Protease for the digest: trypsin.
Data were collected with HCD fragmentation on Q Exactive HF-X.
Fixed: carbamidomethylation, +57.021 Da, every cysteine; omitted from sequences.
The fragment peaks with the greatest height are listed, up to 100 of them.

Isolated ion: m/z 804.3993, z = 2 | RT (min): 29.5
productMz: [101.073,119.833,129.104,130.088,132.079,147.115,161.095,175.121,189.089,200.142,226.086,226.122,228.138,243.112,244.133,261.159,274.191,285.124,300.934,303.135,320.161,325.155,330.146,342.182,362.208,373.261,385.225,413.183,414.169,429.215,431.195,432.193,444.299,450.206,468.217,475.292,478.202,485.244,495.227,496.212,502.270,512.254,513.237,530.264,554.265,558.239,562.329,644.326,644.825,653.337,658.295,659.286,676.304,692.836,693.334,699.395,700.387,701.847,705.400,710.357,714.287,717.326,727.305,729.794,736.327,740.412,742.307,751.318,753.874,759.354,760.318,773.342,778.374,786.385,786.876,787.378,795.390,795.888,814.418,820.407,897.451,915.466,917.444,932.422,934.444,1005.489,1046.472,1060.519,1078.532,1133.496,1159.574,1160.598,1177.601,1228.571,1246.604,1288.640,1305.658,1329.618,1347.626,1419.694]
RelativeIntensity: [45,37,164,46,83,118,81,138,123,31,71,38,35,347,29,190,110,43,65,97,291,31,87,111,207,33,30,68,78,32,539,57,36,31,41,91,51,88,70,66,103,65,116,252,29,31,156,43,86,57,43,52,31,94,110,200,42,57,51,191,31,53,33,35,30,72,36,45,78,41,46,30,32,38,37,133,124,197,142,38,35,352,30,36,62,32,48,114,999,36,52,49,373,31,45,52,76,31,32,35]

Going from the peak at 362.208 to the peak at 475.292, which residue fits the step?
The interval measures 113.084 and matches leucine or isoleucine (L/I), residue mass 113.084.

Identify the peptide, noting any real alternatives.
* TSNQVYTDHSLTNK [99%]

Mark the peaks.
147.12 y1 | 261.16 y2 | 362.21 y3 | 475.29 y4 | 562.33 y5 | 699.40 y6 | 814.42 y7 | 915.47 y8 | 1078.53 y9 | 1177.60 y10 | 1305.66 y11 | 653.34 y11^2 | 1419.69 y12 | 710.36 y12^2 | 753.87 y13^2 | 189.09 b2 | 303.14 b3 | 431.20 b4 | 530.26 b5 | 693.33 b6 | 1046.47 b9 | 1133.50 b10 | 1347.63 b12 | 129.10 y1-H2O | 130.09 y1-NH3 | 244.13 y2-NH3 | 897.45 y8-H2O | 1060.52 y9-H2O | 1288.64 y11-NH3 | 644.33 y11-H2O^2 | 644.83 y11-NH3^2 | 701.85 y12-NH3^2 | 285.12 b3-H2O | 413.18 b4-H2O | 414.17 b4-NH3 | 512.25 b5-H2O | 513.24 b5-NH3 | 676.30 b6-NH3 | 1228.57 b11-H2O | 1329.62 b12-H2O | 161.10 a2 | 502.27 a5 | 795.39 parent-H2O^2 | 795.89 parent-NH3^2 | 200.14 QV-CO internal | 228.14 QV internal | 243.11 NQ internal | 330.15 SNQ internal | 342.18 NQV internal | 429.22 SNQV internal | 101.07 imm. Q